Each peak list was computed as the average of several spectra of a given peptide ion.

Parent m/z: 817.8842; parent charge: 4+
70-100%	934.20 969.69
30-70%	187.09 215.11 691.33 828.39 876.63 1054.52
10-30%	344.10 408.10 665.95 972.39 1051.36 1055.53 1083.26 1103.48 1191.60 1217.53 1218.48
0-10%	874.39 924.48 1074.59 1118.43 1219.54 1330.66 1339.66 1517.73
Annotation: 691.33: y6, 828.39: y7, 1054.52: y9, 1191.60: y10, 876.63: y15 2+, 934.20: y16 2+, 969.69: y17 2+, 1083.26: y19 2+, 215.11: b2, 344.10: b3, 972.39: b8, 1103.48: b9, 1217.53: b10, 1330.66: b11, 665.95: b11 2+, 924.48: y8-NH3, 1074.59: y19-H2O 2+, 1051.36: y27-H2O 3+, 187.09: a2, 1055.53: y9 isotope, 1218.48: b10 isotope
Match: VDEYITHNMNLADIN[+0.9840]DAFHLLHEGGC[+57.0215]LR
Conf.: 0.50
Other contenders: VDEYITHNMN[+0.9840]LADINDAFHLLHEGGC[+57.0215]LR (0.35); VDEYITHN[+0.9840]MNLADINDAFHLLHEGGC[+57.0215]LR (0.05)
These differ only in where the modification sits.
Source protein: Alcohol dehydrogenase class-3 (FDH, P93629) | Protein positions: 347-374

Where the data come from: organism=Zea mays. Fragmentation used: HCD. Expect fragment mass errors of up to 0.5 m/z.